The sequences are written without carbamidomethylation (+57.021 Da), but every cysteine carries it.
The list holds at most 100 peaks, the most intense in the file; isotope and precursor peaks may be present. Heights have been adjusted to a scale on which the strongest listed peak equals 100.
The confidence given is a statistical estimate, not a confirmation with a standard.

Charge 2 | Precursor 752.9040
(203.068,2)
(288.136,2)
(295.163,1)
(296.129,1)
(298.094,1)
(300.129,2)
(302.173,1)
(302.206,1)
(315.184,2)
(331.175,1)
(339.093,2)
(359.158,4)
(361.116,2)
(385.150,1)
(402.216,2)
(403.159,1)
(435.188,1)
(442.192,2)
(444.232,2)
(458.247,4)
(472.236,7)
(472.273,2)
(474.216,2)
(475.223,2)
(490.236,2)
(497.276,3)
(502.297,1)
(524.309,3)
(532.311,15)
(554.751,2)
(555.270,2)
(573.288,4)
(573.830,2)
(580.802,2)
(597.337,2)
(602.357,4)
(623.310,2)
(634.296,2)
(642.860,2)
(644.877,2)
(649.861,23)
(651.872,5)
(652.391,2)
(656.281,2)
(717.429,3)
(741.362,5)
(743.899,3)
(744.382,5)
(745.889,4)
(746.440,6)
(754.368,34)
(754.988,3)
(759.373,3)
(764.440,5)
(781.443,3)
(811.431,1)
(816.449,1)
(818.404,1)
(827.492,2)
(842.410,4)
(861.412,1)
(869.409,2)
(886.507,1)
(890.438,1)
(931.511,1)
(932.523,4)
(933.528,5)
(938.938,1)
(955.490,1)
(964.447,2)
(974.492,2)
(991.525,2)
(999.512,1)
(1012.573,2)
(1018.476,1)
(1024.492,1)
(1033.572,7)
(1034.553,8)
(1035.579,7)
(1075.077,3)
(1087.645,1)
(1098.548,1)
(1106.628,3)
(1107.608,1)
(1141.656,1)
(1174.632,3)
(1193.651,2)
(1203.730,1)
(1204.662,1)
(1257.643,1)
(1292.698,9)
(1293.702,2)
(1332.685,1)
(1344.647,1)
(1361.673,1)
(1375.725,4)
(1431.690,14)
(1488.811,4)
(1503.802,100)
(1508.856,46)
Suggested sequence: SDVGITWK[hydroxyisobutyryl]SLQGK [fairly high]; else SDVGITWKSLQGK[hydroxyisobutyryl] [very low]
The site of the modification is ambiguous.
Modified residues: hydroxyisobutyrylation on K8; Bonds covered: 6 of 12; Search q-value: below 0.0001; Stretches of unproven order: S1-D2, V3-G4, S9-K13
Matched peaks, assuming the first: 532.311 y5; 1033.572 y8; 472.236 b5; 746.440 y6; 651.872 y11²⁺; 744.382 precursor-NH3²⁺; 741.362 b7-H2O; 359.158 b4; 573.288 b6; 932.523 y7; 458.247 y7-NH3²⁺; 759.373 b7; 743.899 precursor-H2O²⁺; 555.270 b6-H2O; 642.860 y11-H2O²⁺; 573.830 y9²⁺; 203.068 b2; 955.490 b8-H2O

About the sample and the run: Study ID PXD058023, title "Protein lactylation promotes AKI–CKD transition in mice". Sample from Mus musculus. enzyme=trypsin. Acquisition instrument: timsTOF Pro. These are deconvoluted peaks, so an ion of higher charge, the precursor included, can appear at its 1+ m/z.